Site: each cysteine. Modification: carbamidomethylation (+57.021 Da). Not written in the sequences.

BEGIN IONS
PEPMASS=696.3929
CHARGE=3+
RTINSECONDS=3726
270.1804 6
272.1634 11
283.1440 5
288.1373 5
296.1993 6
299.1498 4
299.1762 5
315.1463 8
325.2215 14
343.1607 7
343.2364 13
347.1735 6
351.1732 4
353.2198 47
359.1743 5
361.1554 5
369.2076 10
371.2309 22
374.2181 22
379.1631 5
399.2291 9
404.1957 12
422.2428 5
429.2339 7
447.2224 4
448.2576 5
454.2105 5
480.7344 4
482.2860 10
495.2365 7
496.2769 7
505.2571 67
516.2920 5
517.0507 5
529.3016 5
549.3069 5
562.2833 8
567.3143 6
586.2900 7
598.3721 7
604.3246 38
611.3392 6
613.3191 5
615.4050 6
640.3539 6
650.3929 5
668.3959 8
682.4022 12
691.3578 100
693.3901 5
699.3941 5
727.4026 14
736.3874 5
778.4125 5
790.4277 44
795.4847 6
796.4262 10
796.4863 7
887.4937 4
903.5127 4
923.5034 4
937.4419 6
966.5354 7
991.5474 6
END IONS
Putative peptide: LASVPSLTGSAISLVSVMQAR
Confidence in the match: fairly high, 90%
PTMs: none | Monoisotopic mass: 2086.1456 Da | Share of listed intensity explained: 56% | Residues the ladder does not order: L1-S3, P5-L7, T8-S13, Q19-R21
Assigned peaks: 272.1634: b3; 343.2364: a4; 353.2198: b4-H2O; 359.1743: internal VMQ; 371.2309: b4; 374.2181: y3; 399.2291: internal PSLT; 505.2571: y4; 604.3246: y5; 650.3929: b7-H2O; 668.3959: b7; 691.3578: y6; 790.4277: y7; 903.5127: y8; 966.5354: b11-H2O

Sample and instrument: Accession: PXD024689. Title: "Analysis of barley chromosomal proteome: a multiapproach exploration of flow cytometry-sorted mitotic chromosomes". The material is from Hordeum vulgare. Conditions of this sample: strain: Morex. Proteolytic enzyme: trypsin. Acquired on maXis.